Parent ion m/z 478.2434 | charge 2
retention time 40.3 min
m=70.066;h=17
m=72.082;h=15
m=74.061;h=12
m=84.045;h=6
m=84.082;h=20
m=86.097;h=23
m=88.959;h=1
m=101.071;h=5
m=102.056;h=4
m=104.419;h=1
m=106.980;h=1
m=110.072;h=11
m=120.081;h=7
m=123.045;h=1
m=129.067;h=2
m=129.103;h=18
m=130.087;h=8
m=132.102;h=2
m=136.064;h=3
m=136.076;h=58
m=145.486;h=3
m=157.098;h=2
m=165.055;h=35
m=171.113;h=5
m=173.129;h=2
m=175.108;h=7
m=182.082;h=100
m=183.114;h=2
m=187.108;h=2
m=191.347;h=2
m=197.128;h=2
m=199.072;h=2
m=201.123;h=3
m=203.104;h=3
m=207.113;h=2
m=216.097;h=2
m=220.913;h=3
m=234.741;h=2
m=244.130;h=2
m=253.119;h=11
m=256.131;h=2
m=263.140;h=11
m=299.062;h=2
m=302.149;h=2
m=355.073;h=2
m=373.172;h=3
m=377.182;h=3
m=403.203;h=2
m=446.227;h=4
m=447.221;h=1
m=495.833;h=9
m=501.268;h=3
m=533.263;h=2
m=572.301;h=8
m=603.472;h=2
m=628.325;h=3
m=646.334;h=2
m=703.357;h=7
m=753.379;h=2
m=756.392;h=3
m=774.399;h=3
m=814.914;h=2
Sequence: TTKDSLGAY [0.99]
Monoisotopic mass: 954.4658 Da; Bond coverage: 6 of 8; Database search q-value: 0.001; Taxon: Homo sapiens
Fragment matches: 182.082 (y1), 253.119 (y2), 753.379 (y7), 203.104 (b2), 446.227 (b4), 533.263 (b5), 646.334 (b6), 703.357 (b7), 774.399 (b8), 628.325 (b6-H2O), 756.392 (b8-H2O), 74.061 (a1), 175.108 (a2), 101.071 (internal GA-CO), 129.067 (internal GA), 171.113 (internal LG), 173.129 (internal SL-CO), 183.114 (internal SL-H2O), 201.123 (internal SL), 244.130 (internal KD), 373.172 (internal DSLG), 84.082 (Imm-K-NH3), 86.097 (Imm-L/I), 136.076 (Imm-Y)

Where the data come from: In terms of species, the sample is from Homo sapiens. The study maps the MHC class I immunopeptidome of human melanoma to identify tumor antigens for immunotherapy. HLA class I-bound peptides were immunopurified and sequenced by LC-MS/MS, and the peptides were identified against sample-specific databases built from RNA-sequencing. The deposited runs come from several melanoma samples (cell lines or tumor tissues), each injected once or twice, with no treatment groups. Conditions of this sample: extract: MHC class I immunoprecipitated peptides. The peptides were measured without protease digestion. MS instrument: orbitrap.